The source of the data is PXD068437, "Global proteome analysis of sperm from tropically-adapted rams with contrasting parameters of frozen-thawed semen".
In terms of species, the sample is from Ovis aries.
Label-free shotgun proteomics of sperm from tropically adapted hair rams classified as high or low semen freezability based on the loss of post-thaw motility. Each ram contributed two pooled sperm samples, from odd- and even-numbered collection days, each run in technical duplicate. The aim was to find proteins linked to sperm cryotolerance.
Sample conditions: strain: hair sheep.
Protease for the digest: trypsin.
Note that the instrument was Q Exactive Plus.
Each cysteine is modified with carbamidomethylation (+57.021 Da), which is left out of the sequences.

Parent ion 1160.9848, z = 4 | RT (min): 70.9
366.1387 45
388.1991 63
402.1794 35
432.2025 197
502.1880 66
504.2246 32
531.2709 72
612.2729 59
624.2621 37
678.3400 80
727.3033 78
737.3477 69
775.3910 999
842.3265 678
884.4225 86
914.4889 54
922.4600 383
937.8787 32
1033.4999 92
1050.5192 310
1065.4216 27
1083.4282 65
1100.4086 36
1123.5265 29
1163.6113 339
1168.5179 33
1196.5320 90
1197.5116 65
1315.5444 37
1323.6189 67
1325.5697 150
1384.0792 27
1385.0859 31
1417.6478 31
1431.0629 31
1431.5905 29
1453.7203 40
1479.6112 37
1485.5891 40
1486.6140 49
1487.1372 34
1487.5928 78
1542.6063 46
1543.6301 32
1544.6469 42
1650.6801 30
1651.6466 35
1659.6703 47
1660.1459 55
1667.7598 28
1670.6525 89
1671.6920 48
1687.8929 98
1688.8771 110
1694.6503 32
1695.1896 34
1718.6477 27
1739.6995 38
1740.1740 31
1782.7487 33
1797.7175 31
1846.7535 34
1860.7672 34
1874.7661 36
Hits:
  DDDRPQDPGSLECGQGFSQQESGHCADTNECIQFPFVCPR (0.90)
Monoisotopic mass: 4639.9122 Da; Mass error: -0.4 ppm; Matched intensity: 75%; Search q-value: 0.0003; Neutral mass: 4639.910 Da
Annotation:
y6: 775.3910
b7: 842.3265
y7: 922.4600
y9: 1163.6113
y8: 1050.5192
y3: 432.2025
b12: 1325.5697
y8-NH3: 1033.4999
b11: 1196.5320
b15: 1670.6525
y5: 678.3400
b27^2: 1487.5928
b6: 727.3033
y4: 531.2709
y10: 1323.6189
b4: 502.1880
b10: 1083.4282
y6^2: 388.1991
b30^2: 1659.6703
b14: 1542.6063
b13: 1485.5891
b31^2: 1739.6995
b17: 1874.7661
internal CIQ: 402.1794
a17: 1846.7535
a11: 1168.5179
b17^2: 937.8787
internal PFVC: 504.2246
y13: 1667.7598
y23^2: 1384.0792
b10-H2O: 1065.4216